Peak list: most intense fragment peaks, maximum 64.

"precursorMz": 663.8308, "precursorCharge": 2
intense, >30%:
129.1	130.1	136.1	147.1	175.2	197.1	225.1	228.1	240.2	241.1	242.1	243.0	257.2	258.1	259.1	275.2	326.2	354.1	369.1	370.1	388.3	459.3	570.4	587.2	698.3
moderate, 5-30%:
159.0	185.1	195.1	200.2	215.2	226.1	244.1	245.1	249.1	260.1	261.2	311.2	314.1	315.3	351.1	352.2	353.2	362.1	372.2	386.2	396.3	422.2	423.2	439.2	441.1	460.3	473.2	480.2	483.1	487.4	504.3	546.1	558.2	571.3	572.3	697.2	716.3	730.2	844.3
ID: [Ammonia-loss]-QLEEEQQALQK (0.99)
Explained intensity: 27%; Protein match: Tropomyosin beta chain (Tpm2, P58774); Species: Mus musculus; Order not fixed by the main ion series: Q1-L2, E5-Q6
Annotation: 147.1 is y1; 197.1 is a2; 225.1 is b2; 257.2 is y2-H2O; 275.2 is y2; 326.2 is a3; 354.1 is b3; 388.3 is y3; 459.3 is y4; 483.1 is b4; 487.4 is y8++; 587.2 is y5; 844.3 is y7

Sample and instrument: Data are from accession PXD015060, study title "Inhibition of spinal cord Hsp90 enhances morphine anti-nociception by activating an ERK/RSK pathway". Sample organism: Mus musculus. Conditions of this sample: material: spinal cord lysate; extract: SDS-PAGE gel slice, in-gel trypsin digest. Acquired on Orbitrap Fusion Lumos. Fragment masses are of low resolution, good to about 0.5 m/z.